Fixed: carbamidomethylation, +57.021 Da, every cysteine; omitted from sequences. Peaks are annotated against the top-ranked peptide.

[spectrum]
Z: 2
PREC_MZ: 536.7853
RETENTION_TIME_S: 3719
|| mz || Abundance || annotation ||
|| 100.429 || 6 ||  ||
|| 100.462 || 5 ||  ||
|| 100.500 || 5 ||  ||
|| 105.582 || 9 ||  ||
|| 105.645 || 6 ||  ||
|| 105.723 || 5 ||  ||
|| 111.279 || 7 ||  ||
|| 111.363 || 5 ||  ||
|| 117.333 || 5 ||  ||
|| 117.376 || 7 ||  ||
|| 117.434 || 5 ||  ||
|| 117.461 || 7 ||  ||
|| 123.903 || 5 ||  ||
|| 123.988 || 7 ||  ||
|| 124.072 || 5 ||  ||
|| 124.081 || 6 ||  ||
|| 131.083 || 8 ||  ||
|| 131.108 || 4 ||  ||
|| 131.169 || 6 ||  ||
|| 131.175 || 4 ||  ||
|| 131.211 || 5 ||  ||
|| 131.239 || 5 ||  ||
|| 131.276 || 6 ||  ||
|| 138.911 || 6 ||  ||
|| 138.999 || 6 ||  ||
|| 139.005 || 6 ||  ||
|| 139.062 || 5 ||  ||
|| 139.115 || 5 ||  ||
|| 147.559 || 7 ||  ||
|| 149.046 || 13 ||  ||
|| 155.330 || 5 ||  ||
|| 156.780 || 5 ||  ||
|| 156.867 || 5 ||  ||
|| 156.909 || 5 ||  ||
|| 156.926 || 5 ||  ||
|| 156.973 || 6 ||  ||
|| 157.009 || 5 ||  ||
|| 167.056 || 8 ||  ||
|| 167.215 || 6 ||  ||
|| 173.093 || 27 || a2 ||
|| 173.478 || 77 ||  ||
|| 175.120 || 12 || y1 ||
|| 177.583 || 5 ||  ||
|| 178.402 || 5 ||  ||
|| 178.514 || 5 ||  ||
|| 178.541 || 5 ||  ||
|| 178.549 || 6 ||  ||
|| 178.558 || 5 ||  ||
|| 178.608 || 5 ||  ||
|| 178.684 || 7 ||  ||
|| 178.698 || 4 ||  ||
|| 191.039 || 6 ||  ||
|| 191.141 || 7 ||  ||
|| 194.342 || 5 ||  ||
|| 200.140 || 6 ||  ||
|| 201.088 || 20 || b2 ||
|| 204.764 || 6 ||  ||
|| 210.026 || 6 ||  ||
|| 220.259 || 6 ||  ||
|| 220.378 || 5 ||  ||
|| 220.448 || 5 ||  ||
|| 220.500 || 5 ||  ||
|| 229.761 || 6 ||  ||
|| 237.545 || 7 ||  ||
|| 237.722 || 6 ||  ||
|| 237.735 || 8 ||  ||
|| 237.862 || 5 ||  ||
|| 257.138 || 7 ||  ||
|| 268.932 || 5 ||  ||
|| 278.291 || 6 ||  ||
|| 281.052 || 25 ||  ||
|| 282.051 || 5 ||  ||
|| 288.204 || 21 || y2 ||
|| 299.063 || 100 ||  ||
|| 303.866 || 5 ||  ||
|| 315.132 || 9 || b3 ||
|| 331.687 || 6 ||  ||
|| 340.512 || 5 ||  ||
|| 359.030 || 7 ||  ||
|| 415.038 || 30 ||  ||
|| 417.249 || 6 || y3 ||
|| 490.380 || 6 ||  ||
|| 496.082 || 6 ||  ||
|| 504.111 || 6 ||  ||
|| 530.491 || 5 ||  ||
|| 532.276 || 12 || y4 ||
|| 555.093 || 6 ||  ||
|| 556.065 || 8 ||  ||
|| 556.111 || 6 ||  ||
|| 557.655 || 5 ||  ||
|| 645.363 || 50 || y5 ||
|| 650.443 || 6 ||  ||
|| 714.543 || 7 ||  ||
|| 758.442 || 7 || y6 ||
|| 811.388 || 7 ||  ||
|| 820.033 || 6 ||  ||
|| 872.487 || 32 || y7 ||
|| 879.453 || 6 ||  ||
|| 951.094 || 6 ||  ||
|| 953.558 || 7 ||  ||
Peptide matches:
1. AENILDELR (prob. 0.99)
PTMs: none | Intensity explained: 21% | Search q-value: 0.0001 | Source protein: Chemotaxis protein CheA (cheA-3, Q72AC5) | Residues: 71-79 | Residues whose order the peaks leave open: A1-E2

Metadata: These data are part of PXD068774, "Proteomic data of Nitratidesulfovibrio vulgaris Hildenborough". In terms of species, the sample is from Nitratidesulfovibrio vulgaris str. Hildenborough. Recorded for this sample: strain: Hildenborough DSM 644; material: whole cell pellet; treatment: no sulfamethoxazole; dose: 0 µM; medium: hydrogen, acetate, sulfate; time: day 31, late stationary phase; extract: tryptic digest of crude extract. The sample was digested using trypsin. The peptide ions were fragmented by HCD; the mass spectrometer was Orbitrap Fusion.